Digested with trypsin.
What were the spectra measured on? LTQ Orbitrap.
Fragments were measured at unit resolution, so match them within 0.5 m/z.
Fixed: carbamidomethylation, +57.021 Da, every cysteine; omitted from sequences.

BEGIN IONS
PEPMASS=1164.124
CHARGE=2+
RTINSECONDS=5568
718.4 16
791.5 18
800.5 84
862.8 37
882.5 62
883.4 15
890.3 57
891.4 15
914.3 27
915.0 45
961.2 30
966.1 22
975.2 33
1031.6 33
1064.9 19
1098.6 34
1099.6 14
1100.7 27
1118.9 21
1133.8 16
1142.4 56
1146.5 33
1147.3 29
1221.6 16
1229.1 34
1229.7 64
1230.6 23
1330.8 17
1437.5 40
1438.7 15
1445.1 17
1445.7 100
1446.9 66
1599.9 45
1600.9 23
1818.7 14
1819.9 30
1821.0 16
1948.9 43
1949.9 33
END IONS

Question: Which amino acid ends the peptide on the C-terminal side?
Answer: Residue: lysine (K).

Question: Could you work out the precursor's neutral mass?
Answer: Subtract 1.00728 from the m/z and multiply the result by 2: 2326.233 Da.

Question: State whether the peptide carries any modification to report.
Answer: Yes (a heavy SILAC label on R7 and a heavy SILAC label on K19).

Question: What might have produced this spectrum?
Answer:
1. VVWDLDR(+6.02)PLETDCTLELLK(+6.02): 0.99

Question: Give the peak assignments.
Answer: 791.5 y13-H2O++; 800.5 y13++; 882.5 y7+; 883.4 y7+ isotope; 890.3 b7+; 891.4 b7+ isotope; 915.0 y15++; 966.1 b16-H2O++; 975.2 b16++; 1031.6 b17++; 1064.9 y17++; 1098.6 y9+; 1099.6 y9+ isotope; 1100.7 b9+; 1229.7 b10+; 1230.6 b10+ isotope; 1330.8 b11+; 1445.7 b12+; 1446.9 b12+ isotope; 1599.9 y13+; 1600.9 y13+ isotope; 1819.9 b15+; 1821.0 b15+ isotope; 1948.9 b16+; 1949.9 b16+ isotope

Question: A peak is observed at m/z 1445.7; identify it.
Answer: The ion observed at m/z 1445.7 is b12+. It represents the first 12 residues (VVWDLDRPLETD), charge 1+.

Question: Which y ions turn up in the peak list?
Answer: y7, y9, y13, y15 and y17.